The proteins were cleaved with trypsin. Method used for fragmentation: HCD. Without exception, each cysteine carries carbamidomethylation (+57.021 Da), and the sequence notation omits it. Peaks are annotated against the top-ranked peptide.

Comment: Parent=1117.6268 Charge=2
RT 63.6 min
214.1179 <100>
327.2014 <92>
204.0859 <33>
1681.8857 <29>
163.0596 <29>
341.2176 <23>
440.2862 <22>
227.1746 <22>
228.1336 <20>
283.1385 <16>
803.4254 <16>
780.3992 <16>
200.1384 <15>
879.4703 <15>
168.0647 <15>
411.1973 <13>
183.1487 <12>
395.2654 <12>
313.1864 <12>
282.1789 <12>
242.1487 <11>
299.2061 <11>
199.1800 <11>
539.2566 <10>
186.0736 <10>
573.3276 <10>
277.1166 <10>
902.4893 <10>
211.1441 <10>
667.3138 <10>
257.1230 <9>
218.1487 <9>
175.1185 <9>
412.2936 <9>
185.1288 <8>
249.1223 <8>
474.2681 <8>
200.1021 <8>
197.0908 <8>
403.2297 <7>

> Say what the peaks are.
y2 +AK 218.1487; y4 +NA 403.2297; y5 +A 474.2681; y6 +V 573.3276; y8 +TE 803.4254; y9 +V 902.4893; y16 1681.8857; b2 +VN 214.1179; b3 +I 327.2014; b4 +L 440.2862; y2-H2O 200.1384; b2-NH3 197.0908; a3 299.2061; a4 412.2936; int. LP-CO 183.1487; int. IL-CO 199.1800; int. LP 211.1441; int. IL 227.1746; int. NI 228.1336; int. QL 242.1487; int. QQ 257.1230; int. PGQ 283.1385; int. NIL 341.2176; int. PGQQ 411.1973; int. PGQQQ 539.2566; int. PGQQQQ 667.3138

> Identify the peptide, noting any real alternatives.
VNILLPGQQQQLVTEVANAAK
Reliability: secure, 99%
Next best: none in contention

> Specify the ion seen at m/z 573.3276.
The identity of the m/z 573.3276 peak is y6: the last 6 residues (VANAAK), charge 1+.

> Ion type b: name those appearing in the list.
b2, b3 and b4.

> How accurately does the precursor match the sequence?
Taking 1117.6288 as the calculated m/z, the error equals -1.8 ppm.

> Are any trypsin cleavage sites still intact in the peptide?
The peptide contains none.